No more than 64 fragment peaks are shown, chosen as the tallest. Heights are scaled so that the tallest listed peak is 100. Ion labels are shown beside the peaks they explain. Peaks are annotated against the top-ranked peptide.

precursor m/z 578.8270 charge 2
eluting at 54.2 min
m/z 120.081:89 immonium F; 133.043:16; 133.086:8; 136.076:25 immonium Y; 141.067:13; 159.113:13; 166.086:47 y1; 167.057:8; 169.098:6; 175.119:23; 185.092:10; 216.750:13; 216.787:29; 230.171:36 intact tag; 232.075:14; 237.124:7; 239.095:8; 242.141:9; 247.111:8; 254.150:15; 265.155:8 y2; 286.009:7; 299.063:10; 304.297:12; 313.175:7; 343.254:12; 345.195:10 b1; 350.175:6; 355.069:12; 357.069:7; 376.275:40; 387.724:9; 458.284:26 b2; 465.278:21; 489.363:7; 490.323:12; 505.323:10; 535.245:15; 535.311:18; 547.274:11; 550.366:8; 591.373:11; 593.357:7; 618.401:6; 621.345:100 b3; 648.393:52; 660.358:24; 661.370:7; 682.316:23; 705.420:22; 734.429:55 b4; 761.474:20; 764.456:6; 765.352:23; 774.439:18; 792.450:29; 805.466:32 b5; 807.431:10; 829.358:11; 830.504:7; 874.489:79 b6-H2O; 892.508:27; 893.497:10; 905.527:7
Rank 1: (+229.16)-DLYLASVF
Confidence in the match: very high, 99%
Elemental formula: C53[13C]4H86N9[15N]O15 | Error: +1.4 ppm | Backbone bonds with an ion: 7 of 7 | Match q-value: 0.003 | From protein: Serpin H1 (Serpinh1, P29457) | Position in protein: 344-351 | Species: Rattus norvegicus | Specificity: one end was not made by the enzyme

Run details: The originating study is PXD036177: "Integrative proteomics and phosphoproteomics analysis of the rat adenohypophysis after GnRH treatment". Species sampled: Rattus norvegicus. Sample details: material: adenohypophysis; multiplexed conditions: negative control and GnRH (gonadorelin) treated. Enzyme used for proteolysis: trypsin. For these measurements the instrument was Q Exactive HF and fragmentation was done by HCD.